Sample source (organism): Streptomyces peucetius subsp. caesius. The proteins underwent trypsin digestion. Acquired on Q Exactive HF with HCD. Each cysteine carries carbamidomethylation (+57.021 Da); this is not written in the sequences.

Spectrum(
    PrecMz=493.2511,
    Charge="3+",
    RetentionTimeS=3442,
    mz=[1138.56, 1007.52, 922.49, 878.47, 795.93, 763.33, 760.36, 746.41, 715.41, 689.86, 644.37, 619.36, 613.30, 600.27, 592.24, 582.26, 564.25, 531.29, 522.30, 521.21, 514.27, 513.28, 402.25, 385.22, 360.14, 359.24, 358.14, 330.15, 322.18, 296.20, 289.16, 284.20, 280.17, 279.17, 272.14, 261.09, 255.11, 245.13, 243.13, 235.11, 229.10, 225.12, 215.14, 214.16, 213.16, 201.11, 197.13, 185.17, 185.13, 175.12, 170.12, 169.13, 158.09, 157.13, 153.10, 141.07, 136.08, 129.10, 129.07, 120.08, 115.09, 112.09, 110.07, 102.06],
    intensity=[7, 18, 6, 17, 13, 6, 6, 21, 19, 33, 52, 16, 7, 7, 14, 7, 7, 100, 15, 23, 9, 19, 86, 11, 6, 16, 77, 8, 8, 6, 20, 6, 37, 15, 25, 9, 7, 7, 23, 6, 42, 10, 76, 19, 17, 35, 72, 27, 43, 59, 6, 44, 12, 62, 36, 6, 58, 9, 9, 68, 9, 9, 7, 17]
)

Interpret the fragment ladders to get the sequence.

For precursor m/z 493.2511 and charge 3+: neutral mass 1476.731 Da.

y series, read from the C-terminus, starting from water plus a proton (19.018):
y1 175.12: +156.10 = R
y2 289.16: +114.04 = N
y3 402.25: +113.09 = L/I
y4 531.29: +129.04 = E
y5 644.37: +113.08 = L/I
y6 715.41: +71.04 = A
y7 878.47: +163.06 = Y
y8 1007.52: +129.05 = E
y9 1138.56: +131.04 = M
The last y ion falls 339.18 short of MH+, which corresponds to unidentified residues

We read the b series from the N-terminus, starting from a proton (1.007):
b2 243.13: +242.12 = a mass that would fit E + L/I, or K + N
b ion 600.27: +357.14 = unidentified residues
b ion 763.33: +163.06 = Y

From b 243.13, y 1138.56 and the neutral mass: 97.06 = P

Partial sequence: {242.12}PMEYALELNR. I and L are not distinguished.

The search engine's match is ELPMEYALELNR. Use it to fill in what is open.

EL weighs 242.127, for the gap of 242.12.
Peptide mass: 1476.728 Da (calculated).

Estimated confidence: 99%
Annotated peaks: a1 (102.06) | imm(R-NH3) (112.09) | imm(Y) (136.08) | internal-AL-CO (157.13) | y1-NH3 (158.09) | y1 (175.12) | internal-AL (185.13) | internal-PM-CO (201.11) | a2 (215.14) | b2-H2O (225.12) | internal-PM (229.10) | internal-YA (235.11) | b2 (243.13) | internal-ME (261.09) | y2-NH3 (272.14) | y2 (289.16) | b3-H2O (322.18) | internal-PME (358.14) | y3-NH3 (385.22) | y3 (402.25) | y4-H2O (513.28) | internal-PMEY (521.21) | y4 (531.29) | b5-H2O (582.26) | internal-PMEYA (592.24) | b5 (600.27) | y5 (644.37) | y6 (715.41) | b6 (763.33) | y7 (878.47) | y8 (1007.52) | y9 (1138.56)